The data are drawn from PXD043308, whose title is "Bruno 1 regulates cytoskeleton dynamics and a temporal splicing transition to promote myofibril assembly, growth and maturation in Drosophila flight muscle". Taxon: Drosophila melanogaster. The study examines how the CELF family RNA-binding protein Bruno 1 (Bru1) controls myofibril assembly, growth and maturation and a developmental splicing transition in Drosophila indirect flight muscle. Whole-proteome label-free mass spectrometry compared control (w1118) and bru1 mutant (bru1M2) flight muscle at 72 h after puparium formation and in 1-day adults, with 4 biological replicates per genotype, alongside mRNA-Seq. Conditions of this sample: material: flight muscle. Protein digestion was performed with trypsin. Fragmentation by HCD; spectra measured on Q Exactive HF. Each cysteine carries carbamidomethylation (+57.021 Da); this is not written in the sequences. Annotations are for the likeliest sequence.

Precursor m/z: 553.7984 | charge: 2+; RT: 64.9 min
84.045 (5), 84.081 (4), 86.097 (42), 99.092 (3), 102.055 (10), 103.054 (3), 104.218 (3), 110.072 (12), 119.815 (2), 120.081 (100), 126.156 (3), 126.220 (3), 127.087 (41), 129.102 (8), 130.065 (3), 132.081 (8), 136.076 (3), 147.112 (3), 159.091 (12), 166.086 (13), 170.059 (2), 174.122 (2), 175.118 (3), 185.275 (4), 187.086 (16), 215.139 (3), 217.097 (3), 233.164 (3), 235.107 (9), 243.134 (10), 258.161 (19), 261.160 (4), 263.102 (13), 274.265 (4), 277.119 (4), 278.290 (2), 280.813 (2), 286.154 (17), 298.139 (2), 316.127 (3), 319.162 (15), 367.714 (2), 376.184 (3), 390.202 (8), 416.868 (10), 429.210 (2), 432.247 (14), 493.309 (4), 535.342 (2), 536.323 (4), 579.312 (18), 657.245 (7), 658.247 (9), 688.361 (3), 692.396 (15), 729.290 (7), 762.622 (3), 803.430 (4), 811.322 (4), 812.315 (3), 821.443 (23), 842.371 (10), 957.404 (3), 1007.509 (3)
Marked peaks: 147.11 y1 +K | 319.16 y3 +GD | 432.25 y4 +I | 579.31 y5 +F | 692.40 y6 +I | 821.44 y7 +E | 1007.51 y8 +W | 286.15 b2 +VW | 129.10 y1-H2O | 803.43 y7-H2O | 258.16 a2 | 215.14 int(EI-CO) | 233.16 int(IF-CO) | 243.13 int(EI) | 261.16 int(IF) | 316.13 int(WE) | 390.20 int(EIF) | 429.21 int(WEI) | 84.05 Imm-E-H2O | 84.08 Imm-K-NH3 | 86.10 Imm-L/I | 102.06 Imm-E | 120.08 Imm-F | 159.09 Imm-W
Suggested sequence: VWEIFIGDK
Reliability: 0.99
Calculated monoisotopic mass: 1105.5808 Da
Error: +1.3 ppm
Bond coverage: 7 of 8
From protein: Glycine N-methyltransferase (Gnmt, Q9VG42)
Location: 33-41
Order taken from the database: G7-D8